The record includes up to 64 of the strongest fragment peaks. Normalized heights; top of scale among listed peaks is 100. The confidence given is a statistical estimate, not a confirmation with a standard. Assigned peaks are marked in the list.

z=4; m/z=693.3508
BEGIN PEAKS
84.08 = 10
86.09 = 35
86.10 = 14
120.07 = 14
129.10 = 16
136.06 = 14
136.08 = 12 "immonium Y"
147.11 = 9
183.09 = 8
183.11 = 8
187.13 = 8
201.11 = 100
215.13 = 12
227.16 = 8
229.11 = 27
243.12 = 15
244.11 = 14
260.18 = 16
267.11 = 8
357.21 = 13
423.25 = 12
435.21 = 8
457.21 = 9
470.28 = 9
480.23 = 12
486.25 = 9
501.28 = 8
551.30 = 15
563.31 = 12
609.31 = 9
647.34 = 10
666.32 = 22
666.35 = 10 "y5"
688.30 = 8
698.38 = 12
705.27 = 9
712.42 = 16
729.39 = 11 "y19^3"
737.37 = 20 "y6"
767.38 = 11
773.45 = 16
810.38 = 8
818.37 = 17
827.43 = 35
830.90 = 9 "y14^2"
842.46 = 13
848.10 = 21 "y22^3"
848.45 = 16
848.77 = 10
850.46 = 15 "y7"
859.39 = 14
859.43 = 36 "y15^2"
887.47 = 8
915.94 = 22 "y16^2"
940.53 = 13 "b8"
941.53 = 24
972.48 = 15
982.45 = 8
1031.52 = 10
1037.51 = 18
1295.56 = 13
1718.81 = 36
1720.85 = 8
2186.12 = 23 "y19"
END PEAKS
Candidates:
* DILDKIELIGNEN(-17.03)HGLYLADQYIK - very weak
* DILDKIELIGN(-17.03)ENHGLYLADQYIK - very weak
These differ only in where the modification sits.
Neutral mass: 2769.374 Da

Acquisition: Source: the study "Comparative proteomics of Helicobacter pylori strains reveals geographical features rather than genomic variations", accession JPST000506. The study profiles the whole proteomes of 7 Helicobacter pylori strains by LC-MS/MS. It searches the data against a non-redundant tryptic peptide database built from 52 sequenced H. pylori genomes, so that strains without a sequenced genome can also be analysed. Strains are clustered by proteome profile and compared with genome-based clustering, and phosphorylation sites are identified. Sample details: organism: Helicobacter pylori. The enzyme used for digestion was trypsin.